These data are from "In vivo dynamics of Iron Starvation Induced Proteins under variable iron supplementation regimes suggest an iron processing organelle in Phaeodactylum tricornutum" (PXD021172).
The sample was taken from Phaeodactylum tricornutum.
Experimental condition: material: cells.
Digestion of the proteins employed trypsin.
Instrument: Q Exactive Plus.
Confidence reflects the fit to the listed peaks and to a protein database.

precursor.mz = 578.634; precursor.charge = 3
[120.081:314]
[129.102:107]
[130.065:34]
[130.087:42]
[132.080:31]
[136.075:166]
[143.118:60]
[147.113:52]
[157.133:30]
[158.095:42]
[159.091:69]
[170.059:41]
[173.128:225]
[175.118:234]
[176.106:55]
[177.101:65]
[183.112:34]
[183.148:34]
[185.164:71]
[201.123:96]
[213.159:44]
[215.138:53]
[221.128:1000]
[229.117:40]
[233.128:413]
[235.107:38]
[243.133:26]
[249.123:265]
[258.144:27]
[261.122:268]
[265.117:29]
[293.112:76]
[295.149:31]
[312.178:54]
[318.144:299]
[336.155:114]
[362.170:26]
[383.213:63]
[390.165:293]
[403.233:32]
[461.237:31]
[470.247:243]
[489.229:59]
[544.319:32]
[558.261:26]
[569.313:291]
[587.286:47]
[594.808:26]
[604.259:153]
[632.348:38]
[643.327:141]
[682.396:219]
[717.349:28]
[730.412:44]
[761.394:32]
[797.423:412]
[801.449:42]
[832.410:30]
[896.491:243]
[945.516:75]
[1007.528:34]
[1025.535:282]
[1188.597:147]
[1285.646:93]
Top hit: TFSIPYEVDIVSAHR (99%)
PTMs: none
Formula: C79H120N20O24
Theoretical neutral mass: 1732.8784 Da
Source protein: phosphoribosylaminoimidazole carboxylase (PHATRDRAFT_56626, B7FS21)
Position in protein: 455-469
Organism: Phaeodactylum tricornutum
Observed mass: 1732.880 Da
Fragment assignments: a2 = 221.13, internal-PY-CO = 233.13, y7 = 797.42, imm F = 120.08, b3-H2O = 318.14, internal-PYE = 390.17, y5 = 569.31, y9 = 1025.54, internal-PY = 261.12, b2 = 249.12, y4 = 470.25, y8 = 896.49, y1 = 175.12, internal-SI-CO = 173.13, y6 = 682.40, imm Y = 136.08, internal-PYEVD = 604.26, y10 = 1188.60, y11^2 = 643.33, b3 = 336.16, internal-SI = 201.12, y11 = 1285.65, internal-YE = 293.11, internal-IV-CO = 185.16, y3 = 383.21, internal-PYEV = 489.23, y2 = 312.18, internal-IV = 213.16, internal-EV = 229.12, internal-FS = 235.11, y9-H2O = 1007.53, internal-SI-H2O = 183.11, y2-NH3 = 295.15, internal-SIPY = 461.24, internal-YE-CO = 265.12, internal-VSA = 258.14, y10^2 = 594.81